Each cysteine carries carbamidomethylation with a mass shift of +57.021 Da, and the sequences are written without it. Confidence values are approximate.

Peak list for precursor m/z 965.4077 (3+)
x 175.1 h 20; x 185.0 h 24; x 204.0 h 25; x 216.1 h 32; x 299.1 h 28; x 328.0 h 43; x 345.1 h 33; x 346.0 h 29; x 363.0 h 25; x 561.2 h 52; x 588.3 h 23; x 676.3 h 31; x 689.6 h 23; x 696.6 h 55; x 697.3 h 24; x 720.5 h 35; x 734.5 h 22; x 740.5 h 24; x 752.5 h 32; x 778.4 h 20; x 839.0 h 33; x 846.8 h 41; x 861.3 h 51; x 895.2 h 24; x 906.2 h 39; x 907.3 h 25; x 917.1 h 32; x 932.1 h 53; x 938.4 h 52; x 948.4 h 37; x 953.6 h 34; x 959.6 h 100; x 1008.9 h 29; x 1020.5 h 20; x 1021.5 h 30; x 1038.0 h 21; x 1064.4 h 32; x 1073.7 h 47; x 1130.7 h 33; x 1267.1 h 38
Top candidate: QSM[Oxidation]PCEEANHTNSPSSTNTEDSVLSR
Certainty: 90%
Could also be: nothing close
Modifications: oxidation on M3; Theoretical neutral mass: 2893.2090 Da; Share of listed intensity explained: 39%; Bonds covered: 11 of 25; Protein match: UV excision repair protein RAD23 (Rad23, Q9XZE0); Observed mass: 2893.201 Da; Order taken from the database: Q1-S2, P4-E6, A8-N12, P14-T17, T19-E20, S22-S25
Peak assignments:
* 175.1 = y1
* 561.2 = y5
* 676.3 = y6
* 906.2 = y8
* 1020.5 = y9
* 696.6 = y13^2+
* 740.5 = y14^2+
* 1008.9 = y19^2+
* 1073.7 = y20^2+
* 216.1 = b2
* 363.0 = b3
* 345.1 = b3-18
* 959.6 = p-18^3+
* 907.3 = y8 13C

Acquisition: The study covers Drosophila melanogaster and Homo sapiens. Sample details: strain: S2. Digested with trypsin. The experiment used Orbitrap Fusion as its mass spectrometer. Fragment tolerance: 0.5 m/z.